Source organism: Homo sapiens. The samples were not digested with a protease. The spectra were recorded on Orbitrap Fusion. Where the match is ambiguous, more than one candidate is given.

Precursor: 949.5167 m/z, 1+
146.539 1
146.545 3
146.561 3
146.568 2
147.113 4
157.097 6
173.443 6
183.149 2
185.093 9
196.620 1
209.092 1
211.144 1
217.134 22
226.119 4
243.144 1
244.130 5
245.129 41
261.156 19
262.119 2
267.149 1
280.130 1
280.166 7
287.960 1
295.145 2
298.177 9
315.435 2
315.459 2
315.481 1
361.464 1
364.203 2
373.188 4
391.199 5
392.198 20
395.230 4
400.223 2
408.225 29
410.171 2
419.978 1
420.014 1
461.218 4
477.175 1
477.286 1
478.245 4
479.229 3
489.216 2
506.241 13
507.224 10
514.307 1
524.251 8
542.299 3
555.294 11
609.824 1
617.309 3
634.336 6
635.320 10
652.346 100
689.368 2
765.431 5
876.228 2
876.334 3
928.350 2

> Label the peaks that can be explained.
mz,ion
147.113,y1
261.156,y2
408.225,y3
555.294,y4
652.346,y5
765.431,y6
185.093,b2
298.177,b3
395.230,b4
542.299,b5
689.368,b6
243.144,y2-H2O
635.320,y5-NH3
157.097,a2
514.307,a5
183.149,internal PI-CO
211.144,internal PI
217.134,internal PF-CO
245.129,internal PF
262.119,internal FN
267.149,internal FF-CO
295.145,internal FF
392.198,internal PFF
506.241,internal PFFN

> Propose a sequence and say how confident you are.
SPIPFFNK
Chance of being right: 0.99